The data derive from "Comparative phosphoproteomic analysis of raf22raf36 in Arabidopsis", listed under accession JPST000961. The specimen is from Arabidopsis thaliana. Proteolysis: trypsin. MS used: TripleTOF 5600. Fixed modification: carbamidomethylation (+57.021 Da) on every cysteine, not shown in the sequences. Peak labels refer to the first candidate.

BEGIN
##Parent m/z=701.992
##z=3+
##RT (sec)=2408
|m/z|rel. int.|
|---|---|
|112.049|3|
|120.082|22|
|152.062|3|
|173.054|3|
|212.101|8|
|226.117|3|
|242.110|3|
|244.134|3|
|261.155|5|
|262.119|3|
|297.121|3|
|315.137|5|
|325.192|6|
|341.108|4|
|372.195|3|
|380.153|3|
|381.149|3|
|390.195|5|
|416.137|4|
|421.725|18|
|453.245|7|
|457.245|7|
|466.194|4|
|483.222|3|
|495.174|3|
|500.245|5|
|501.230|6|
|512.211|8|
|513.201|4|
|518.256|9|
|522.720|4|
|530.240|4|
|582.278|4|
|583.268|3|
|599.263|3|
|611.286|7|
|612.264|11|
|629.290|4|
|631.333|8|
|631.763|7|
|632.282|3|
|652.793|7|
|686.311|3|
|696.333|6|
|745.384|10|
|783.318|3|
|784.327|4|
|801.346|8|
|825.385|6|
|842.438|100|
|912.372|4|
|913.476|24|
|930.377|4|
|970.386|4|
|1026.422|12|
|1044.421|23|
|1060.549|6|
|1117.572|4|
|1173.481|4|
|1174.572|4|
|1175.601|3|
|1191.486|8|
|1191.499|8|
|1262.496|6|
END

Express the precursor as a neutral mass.
Take the m/z, subtract 1.00728, multiply what remains by 3, and you get 2102.954 Da.

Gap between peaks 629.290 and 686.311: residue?
The gap comes to 57.021. The residue that fits is glycine (G), residue mass 57.021.

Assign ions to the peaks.
| m/z | ion |
|---|---|
| 842.44 | y7 |
| 913.48 | y8 |
| 1044.42 | b11 |
| 120.08 | immonium F |
| 421.73 | y7²⁺ |
| 1026.42 | b11-H2O |
| 612.26 | b6-NH3 |
| 745.38 | y6 |
| 518.26 | y4 |
| 1191.49 | b12 |
| 212.10 | int. PN |
| 631.33 | y5 |
| 512.21 | b5-H2O |
| 801.35 | b8 |
| 457.25 | y8²⁺ |
| 453.25 | int. PNIQ |
| 611.29 | b6-H2O |
| 501.23 | y4-NH3 |
| 1060.55 | y9 |
| 696.33 | int. PNIQEN |
| 261.16 | y2 |
| 500.25 | y4-H2O |
| 390.20 | y3 |
| 1117.57 | y10 |
| 1174.57 | y11 |
| 970.39 | b10-NH3 |
| 1173.48 | b12-H2O |
| 513.20 | b5-NH3 |
| 629.29 | b6 |
| 930.38 | b9 |
| 912.37 | b9-H2O |
| 372.20 | y3-H2O |
| 686.31 | b7 |
| 783.32 | b8-H2O |
| 262.12 | int. GGF |
| 173.05 | int. GD |
| 244.13 | y2-NH3 |
| 297.12 | b3-H2O |

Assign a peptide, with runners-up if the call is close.
QDATNVGDEGGFAPNIQENK (99%)

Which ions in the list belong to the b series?
b6, b7, b8, b9, b11 and b12.

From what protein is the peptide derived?
Bifunctional enolase 2/transcriptional activator (ENO2, P25696), residues 207 to 226; number of other genes with the same peptide: 3.

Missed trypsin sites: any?
No site was missed.